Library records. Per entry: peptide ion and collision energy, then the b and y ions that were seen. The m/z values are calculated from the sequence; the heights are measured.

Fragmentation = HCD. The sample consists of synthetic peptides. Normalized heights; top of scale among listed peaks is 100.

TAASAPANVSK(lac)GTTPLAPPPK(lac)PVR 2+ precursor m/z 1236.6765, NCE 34
173.092(3) "b2"
175.119(6) "y1"
244.129(4) "b3"
331.161(2) "b4"
371.240(8) "y3"
402.198(3) "b5"
668.409(3) "y5"
765.462(10) "y6"
783.400(3) "b9"
845.480(8) "y15++"
862.515(100) "y7"
933.552(12) "y8"
1143.688(38) "y10"
1244.736(10) "y11"
1345.784(6) "y12"
1402.805(30) "y13"
1602.921(9) "y14"
1689.953(21) "y15"
1789.022(4) "y16"
1903.065(3) "y17"

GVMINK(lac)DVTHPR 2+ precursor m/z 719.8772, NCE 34
157.097(14) "b2"
175.119(36) "y1"
272.172(53) "y2"
288.138(36) "b3"
409.231(18) "y3"
462.749(4) "y7++"
510.278(24) "y4"
519.770(13) "y8++"
576.312(9) "y9++"
609.347(30) "y5"
641.832(7) "y10++"
724.374(47) "y6"
924.490(33) "y7"
1038.533(100) "y8"
1151.617(36) "y9"
1167.583(3) "b10"
1282.657(16) "y10"

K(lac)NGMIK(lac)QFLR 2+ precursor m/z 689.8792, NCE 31
175.119(49) "y1"
288.203(11) "y2"
315.166(43) "b2"
372.188(40) "b3"
408.718(2) "b6++"
435.271(30) "y3"
438.769(7) "y6++"
503.228(12) "b4"
504.289(1) "y7++"
546.281(4) "b8++"
563.330(41) "y4"
763.446(84) "y5"
816.428(2) "b6"
876.530(68) "y6"
944.487(6) "b7"
1007.571(17) "y7"
1064.592(100) "y8"
1091.555(1) "b8"
1178.635(50) "y9"

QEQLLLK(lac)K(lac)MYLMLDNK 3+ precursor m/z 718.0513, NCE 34
147.113(34) "y1"
258.108(50) "b2"
261.156(91) "y2"
376.183(60) "y3"
386.167(38) "b3"
489.267(69) "y4"
499.251(55) "b4"
563.329(22) "b8++"
612.335(57) "b5"
620.307(95) "y5"
725.419(50) "b6"
733.391(66) "y6"
896.455(100) "y7"
925.535(52) "b7"
1027.495(86) "y8"
1227.611(37) "y9"

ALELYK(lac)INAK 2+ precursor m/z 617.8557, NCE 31
147.113(53) "y1"
185.128(100) "b2"
218.150(14) "y2"
314.171(43) "b3"
323.200(1) "y5++"
332.193(35) "y3"
404.732(7) "y6++"
427.255(11) "b4"
445.277(33) "y4"
461.274(7) "y7++"
645.393(46) "y5"
790.435(1) "b6"
808.456(56) "y6"
903.519(1) "b7"
921.540(47) "y7"
1050.583(40) "y8"

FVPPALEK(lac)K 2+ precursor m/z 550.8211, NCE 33
147.113(3) "y1"
247.144(6) "b2"
347.229(11) "y2"
379.226(39) "y6++"
427.753(100) "y7++"
476.271(2) "y3"
589.356(6) "y4"
660.393(12) "y5"
757.445(40) "y6"
854.498(36) "y7"

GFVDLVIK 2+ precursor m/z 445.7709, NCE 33
147.113(40) "y1"
205.097(61) "b2"
260.197(89) "y2"
359.265(27) "y3"
419.193(2) "b4"
472.349(41) "y4"
587.376(78) "y5"
686.445(100) "y6"

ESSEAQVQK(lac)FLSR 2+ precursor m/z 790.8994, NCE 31
175.119(20) "y1"
217.082(33) "b2"
262.151(48) "y2"
304.114(12) "b3"
375.235(34) "y3"
425.743(1) "y6++"
433.157(5) "b4"
475.277(2) "y7++"
504.194(10) "b5"
522.303(50) "y4"
574.825(1) "y9++"
632.252(9) "b6"
722.420(44) "y5"
726.378(1) "y12++"
731.321(5) "b7"
850.478(100) "y6"
859.379(2) "b8"
949.547(84) "y7"
1059.495(2) "b9"
1077.605(85) "y8"
1148.642(57) "y9"
1277.685(8) "y10"
1364.717(10) "y11"
1451.749(1) "y12"

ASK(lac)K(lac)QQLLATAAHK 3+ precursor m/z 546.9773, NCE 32
147.113(97) "y1"
159.076(99) "b2"
280.158(21) "b4++"
284.172(44) "y2"
299.669(5) "y6++"
344.187(42) "b5++"
355.209(48) "y3"
356.211(27) "y7++"
359.193(29) "b3"
408.217(53) "b6++"
426.246(38) "y4"
464.759(2) "b7++"
527.294(67) "y5"
540.812(3) "y10++"
559.309(20) "b4"
598.331(100) "y6"
640.870(8) "y11++"
642.862(2) "b11++"
678.380(4) "b12++"
687.367(40) "b5"
711.415(44) "y7"
740.928(20) "y12++"
815.426(30) "b6"
824.499(22) "y8"
928.510(14) "b7"
952.557(4) "y9"

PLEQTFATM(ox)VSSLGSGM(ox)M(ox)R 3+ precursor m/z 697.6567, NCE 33
175.119(25) "y1"
211.144(39) "b2"
340.187(13) "b3"
392.178(6) "y7++"
468.245(20) "b4"
526.211(13) "y4"
569.293(15) "b5"
613.243(18) "y5"
670.265(85) "y6"
716.361(18) "b6"
783.349(16) "y7"
787.398(21) "b7"
876.392(100) "y16++"
888.446(12) "b8"
957.413(24) "y9"
1035.482(23) "b9"
1056.481(8) "y10"